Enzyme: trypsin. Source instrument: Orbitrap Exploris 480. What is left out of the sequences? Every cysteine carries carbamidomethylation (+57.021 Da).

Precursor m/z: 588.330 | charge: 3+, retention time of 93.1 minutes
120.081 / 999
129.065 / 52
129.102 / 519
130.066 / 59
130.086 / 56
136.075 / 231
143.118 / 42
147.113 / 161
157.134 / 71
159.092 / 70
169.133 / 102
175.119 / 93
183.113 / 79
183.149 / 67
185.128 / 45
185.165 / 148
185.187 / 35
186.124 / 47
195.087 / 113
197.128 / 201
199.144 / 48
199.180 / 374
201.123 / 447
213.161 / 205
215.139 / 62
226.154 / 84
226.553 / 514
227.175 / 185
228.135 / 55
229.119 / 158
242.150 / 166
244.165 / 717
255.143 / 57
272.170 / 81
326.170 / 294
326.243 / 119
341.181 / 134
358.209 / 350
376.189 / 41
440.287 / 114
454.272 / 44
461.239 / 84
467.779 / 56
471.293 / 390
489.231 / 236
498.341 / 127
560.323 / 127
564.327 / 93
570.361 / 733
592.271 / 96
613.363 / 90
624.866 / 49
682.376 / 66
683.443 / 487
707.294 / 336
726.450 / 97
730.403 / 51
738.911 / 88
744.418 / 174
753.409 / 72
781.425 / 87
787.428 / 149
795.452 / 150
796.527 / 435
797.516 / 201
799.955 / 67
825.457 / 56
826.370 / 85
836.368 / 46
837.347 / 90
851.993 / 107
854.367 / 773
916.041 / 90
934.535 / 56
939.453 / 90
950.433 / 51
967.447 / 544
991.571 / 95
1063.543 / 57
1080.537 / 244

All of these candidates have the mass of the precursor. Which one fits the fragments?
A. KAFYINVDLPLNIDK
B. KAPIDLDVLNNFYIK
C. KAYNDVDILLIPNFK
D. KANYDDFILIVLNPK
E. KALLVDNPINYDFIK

D. Match counts for b and y ions: 1 for A, 2 for B, 2 for C, 12 for D and 1 for E.

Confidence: confident
Fragment ions: imm F 120.081, y1-H2O 129.102, y1-NH3 130.086, imm Y 136.075, y1 147.113, b2-NH3 183.113, IV-CO internal 185.165, IL-CO internal 199.180, IV internal 213.161, y2-H2O 226.154, IL internal 227.175, LN internal 228.135, y2 244.165, LIV internal 326.243, y3-NH3 341.181, y3 358.209, DFI internal 376.189, IVLN internal 440.287, y4 471.293, y5 570.361, b5 592.271, y6 683.443, b6 707.294, y7 796.527, a7 826.370, b7-NH3 837.347, b7 854.367, a8 939.453, b8-NH3 950.433, b8 967.447, b9 1080.537